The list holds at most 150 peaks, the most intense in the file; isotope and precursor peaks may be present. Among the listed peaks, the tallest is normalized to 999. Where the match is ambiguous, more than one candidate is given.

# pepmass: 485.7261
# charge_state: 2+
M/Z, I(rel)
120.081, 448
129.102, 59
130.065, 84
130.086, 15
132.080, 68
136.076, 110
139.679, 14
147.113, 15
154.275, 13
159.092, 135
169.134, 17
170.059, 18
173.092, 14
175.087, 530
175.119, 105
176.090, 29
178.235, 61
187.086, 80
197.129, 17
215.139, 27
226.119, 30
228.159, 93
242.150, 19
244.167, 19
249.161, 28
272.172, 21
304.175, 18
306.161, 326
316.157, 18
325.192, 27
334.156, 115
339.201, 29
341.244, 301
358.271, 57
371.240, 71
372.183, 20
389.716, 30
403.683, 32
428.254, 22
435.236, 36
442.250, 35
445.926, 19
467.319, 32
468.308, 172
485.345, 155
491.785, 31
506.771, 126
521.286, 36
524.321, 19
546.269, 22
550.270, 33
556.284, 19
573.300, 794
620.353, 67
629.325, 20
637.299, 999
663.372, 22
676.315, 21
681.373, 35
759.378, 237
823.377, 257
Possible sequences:
* FWSDM(+15.99)LR: 0.95
Error: -0.2 ppm
Explained intensity: 57%
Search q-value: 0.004
Peak assignments: y5 at 637.299; y5-64 at 573.300; imm F at 120.081; a2 at 306.161; y6 at 823.377; y6-64 at 759.378; imm W at 159.092; b2 at 334.156; y1 at 175.119; y3-64 at 371.240; y3 at 435.236; y4 at 550.270; y6-17(2+) at 403.683

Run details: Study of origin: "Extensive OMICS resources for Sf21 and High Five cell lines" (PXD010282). The study's record names Spodoptera frugiperda and Trichoplusia ni. The digest was prepared with trypsin. Processing: isotope clusters collapsed and converted to charge 1; other peaks left as measured.